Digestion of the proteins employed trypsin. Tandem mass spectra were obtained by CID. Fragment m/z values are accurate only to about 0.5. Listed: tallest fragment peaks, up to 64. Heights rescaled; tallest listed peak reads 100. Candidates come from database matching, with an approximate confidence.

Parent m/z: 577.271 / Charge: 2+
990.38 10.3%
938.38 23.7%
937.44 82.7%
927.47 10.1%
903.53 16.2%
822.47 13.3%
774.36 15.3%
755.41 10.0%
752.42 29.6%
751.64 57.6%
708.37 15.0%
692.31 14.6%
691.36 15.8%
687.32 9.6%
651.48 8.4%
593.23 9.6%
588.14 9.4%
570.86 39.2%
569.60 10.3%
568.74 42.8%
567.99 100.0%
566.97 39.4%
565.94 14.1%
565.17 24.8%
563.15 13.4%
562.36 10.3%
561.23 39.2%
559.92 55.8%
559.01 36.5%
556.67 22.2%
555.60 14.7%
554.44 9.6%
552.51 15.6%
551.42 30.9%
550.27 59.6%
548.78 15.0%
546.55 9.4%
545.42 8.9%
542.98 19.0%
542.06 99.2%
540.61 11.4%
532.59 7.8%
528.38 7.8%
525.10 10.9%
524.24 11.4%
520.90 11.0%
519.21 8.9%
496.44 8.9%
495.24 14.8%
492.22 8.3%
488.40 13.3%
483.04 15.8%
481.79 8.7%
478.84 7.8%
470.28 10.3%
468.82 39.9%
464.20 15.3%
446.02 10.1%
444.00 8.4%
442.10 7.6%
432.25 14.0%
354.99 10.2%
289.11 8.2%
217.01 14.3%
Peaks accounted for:
217.01,b2
354.99,y6++
432.25,y4
446.02,b4
561.23,y5
562.36,y5 isotope
567.99,precursor-H2O++
593.23,b5
691.36,y6-NH3
708.37,y6
822.47,y7
937.44,y8
938.38,y8 isotope
990.38,b9-NH3
Suggested sequence: SEDNFETALK
Conf.: 0.99
PTMs: none; Molecular formula: C49H76N12O20; Theoretical neutral mass: 1152.5299 Da; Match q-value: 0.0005; Measured neutral mass: 1152.527 Da; Residues whose order the peaks leave open: S1-E2, T7-K10